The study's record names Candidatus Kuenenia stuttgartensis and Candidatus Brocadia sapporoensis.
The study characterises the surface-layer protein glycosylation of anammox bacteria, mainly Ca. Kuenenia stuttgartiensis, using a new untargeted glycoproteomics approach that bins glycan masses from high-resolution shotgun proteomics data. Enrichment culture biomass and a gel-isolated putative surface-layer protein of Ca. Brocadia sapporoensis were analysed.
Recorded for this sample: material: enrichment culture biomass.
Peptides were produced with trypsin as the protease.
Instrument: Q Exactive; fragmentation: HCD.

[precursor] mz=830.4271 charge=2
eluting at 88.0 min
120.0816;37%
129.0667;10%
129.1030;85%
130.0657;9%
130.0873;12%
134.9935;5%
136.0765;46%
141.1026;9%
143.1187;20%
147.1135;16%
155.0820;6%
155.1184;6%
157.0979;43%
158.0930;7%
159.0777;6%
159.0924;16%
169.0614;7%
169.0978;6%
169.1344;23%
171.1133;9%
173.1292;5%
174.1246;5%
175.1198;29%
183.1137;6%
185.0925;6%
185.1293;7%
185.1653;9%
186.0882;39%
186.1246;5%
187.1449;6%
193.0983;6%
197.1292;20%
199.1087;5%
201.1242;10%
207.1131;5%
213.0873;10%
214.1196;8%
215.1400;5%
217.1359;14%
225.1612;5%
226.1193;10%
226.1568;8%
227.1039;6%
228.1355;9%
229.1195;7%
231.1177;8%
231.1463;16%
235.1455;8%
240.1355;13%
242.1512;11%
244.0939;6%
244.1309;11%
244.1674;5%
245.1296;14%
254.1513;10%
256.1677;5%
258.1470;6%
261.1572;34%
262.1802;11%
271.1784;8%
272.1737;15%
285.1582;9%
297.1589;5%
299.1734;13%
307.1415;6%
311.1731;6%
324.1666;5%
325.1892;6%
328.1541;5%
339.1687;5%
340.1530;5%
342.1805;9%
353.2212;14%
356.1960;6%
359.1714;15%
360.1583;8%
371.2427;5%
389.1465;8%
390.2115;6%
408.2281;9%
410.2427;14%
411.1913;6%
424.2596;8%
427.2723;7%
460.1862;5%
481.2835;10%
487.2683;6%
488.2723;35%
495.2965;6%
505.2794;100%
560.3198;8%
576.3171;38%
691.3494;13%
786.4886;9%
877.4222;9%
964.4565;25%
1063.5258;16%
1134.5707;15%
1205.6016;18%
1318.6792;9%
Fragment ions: 120.0816 [imm(F)], 129.1030 [a2], 130.0873 [y1-NH3], 141.1026 [AP-CO internal], 143.1187 [AV-CO internal], 147.1135 [y1], 157.0979 [b2], 158.0930 [GQ-CO internal], 159.0924 [imm(W)], 169.0978 [AP internal], 171.1133 [AV internal], 185.1293 [LA internal], 186.0882 [GQ internal], 186.1246 [a3], 214.1196 [b3], 217.1359 [PF-CO internal], 240.1355 [AVS-H2O internal], 242.1512 [QL internal], 244.1309 [y2-NH3], 245.1296 [PF internal], 256.1677 [LAA internal], 258.1470 [AVS internal], 261.1572 [y2], 285.1582 [VGQ internal], 299.1734 [GQL internal], 324.1666 [b4-H2O], 342.1805 [b4], 359.1714 [PFN internal], 389.1465 [SWD internal], 408.2281 [y3], 460.1862 [SWDA internal], 487.2683 [y4-H2O], 505.2794 [y4], 576.3171 [y5], 691.3494 [y6], 877.4222 [y7], 964.4565 [y8], 1063.5258 [y9], 1134.5707 [y10], 1205.6016 [y11], 1318.6792 [y12]
Best match: GVGQLAAVSWDAPFNK
Posterior probability: 0.99
PTMs: none
Calculated monoisotopic mass: 1658.8417 Da
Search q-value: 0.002
From protein: Hydrazine synthase subunit alpha (kuste2861, Q1Q0T2)
Protein positions: 336-351
Taxon: Kuenenia stuttgartiensis
Precursor neutral mass: 1658.840 Da
Residues the ladder does not order: G1-V2